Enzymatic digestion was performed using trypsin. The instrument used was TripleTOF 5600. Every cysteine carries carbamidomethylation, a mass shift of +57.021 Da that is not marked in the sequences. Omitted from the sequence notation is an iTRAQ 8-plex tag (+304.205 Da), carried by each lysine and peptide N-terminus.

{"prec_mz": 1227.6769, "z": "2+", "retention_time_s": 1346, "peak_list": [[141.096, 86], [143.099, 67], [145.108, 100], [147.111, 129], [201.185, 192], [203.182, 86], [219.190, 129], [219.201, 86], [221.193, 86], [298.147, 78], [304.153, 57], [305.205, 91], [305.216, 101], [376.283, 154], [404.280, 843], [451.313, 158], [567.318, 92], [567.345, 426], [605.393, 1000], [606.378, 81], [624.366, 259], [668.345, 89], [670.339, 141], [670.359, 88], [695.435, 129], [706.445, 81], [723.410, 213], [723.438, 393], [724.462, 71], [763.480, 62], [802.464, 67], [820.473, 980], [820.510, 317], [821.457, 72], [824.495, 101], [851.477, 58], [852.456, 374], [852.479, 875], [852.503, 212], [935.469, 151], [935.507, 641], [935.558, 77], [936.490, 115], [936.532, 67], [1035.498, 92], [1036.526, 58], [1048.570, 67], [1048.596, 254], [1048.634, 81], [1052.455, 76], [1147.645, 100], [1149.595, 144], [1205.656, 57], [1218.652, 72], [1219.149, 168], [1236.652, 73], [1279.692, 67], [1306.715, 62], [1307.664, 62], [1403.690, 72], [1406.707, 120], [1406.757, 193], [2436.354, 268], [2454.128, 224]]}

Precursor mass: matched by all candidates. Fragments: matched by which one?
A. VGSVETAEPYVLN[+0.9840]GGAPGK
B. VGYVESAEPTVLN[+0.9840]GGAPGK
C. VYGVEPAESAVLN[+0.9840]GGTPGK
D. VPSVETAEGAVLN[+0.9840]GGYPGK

C, i.e. VYGVEPAESAVLN[+0.9840]GGTPGK. Matched fragment ions of the b and y series: 3 for A, 7 for B, 16 for C and 3 for D.

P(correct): 98%
Identified fragments:
376.283  a1
404.280  b1
451.313  y1
567.345  b2
605.393  y3
624.366  b3
695.435  a4
706.445  y4
723.438  b4
802.464  y6-H2O
820.473  y6
852.479  b5
935.507  y7
1048.596  y8
1147.645  y9
1149.595  b8
1218.652  precursor-H2O++
1219.149  precursor-NH3++
1236.652  b9
1279.692  a10
1307.664  b10
1406.757  b11